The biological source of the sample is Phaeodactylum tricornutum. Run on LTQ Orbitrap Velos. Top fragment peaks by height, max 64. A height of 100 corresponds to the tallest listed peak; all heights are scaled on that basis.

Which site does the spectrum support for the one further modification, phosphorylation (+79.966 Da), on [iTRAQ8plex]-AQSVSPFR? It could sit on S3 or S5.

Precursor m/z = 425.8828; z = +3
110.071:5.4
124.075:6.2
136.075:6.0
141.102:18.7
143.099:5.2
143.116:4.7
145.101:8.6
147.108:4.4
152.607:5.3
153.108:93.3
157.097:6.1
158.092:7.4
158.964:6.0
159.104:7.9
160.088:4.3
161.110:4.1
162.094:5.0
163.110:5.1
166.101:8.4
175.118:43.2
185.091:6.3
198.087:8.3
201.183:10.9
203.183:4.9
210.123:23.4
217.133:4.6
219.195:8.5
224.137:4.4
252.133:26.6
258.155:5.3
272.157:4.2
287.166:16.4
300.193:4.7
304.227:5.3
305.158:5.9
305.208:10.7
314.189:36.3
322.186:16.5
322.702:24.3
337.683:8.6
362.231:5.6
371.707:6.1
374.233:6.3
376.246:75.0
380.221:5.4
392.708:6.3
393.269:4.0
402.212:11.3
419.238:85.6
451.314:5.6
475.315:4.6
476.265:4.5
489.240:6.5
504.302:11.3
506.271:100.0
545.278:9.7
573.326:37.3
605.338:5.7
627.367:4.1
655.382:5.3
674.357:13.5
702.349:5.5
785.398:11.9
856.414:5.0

The site of modification is S3; the peptide is [iTRAQ8plex]-AQS[Phospho]VSPFR. For y4 at 506.271 and y5 at 605.338, S3 gives a match and placement on S5 gives none.

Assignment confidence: near certain
Peak annotations:
157.097  SP-CO internal
158.092  y1-NH3
175.118  y1
185.091  SP internal
210.123  y3++
305.158  y2-NH3
305.208  intact tag
322.186  y2
337.683  y6-H3PO4++
376.246  b1
402.212  y3-NH3
419.238  y3
489.240  y4-NH3
504.302  b2
506.271  y4
573.326  b3-H3PO4
605.338  y5
674.357  y6-H3PO4